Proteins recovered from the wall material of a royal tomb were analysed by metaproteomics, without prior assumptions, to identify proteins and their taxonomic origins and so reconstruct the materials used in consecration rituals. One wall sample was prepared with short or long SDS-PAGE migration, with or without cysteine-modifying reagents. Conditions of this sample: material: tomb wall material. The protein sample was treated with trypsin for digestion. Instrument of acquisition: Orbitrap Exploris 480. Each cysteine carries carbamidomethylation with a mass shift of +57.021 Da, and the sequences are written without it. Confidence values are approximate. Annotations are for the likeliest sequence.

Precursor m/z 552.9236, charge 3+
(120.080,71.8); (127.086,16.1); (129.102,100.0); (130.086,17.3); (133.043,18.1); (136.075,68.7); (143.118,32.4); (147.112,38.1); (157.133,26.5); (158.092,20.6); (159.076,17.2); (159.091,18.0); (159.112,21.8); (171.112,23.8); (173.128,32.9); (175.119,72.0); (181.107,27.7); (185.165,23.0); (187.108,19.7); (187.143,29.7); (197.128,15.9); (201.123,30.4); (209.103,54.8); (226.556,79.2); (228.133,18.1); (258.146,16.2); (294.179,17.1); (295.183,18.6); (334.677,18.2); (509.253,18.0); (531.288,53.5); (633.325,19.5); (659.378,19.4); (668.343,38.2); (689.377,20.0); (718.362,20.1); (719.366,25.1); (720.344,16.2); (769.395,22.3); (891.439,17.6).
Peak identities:
* 175.119 = y1+ +R
* 531.288 = y5+
* 668.343 = y6+ +H
* 334.677 = y6++
* 769.395 = y7+ +T
* 209.103 = b2+ +HA
* 158.092 = y1-NH3+
* 181.107 = a2+
* 228.133 = int(GLG)
* 258.146 = int(ASV)
* 120.080 = immonium F
* 133.043 = immonium C(cam)
Matches:
#1 HASVACDFTHGLGER - highly likely
Elemental formula: C69H105N23O23S
Theoretical neutral mass: 1655.7474 Da
Error: +0.9 ppm
Bond coverage: 5 of 14
Neutral mass: 1655.749 Da
Residues the ladder does not order: H1-A2, S3-F8, G11-E14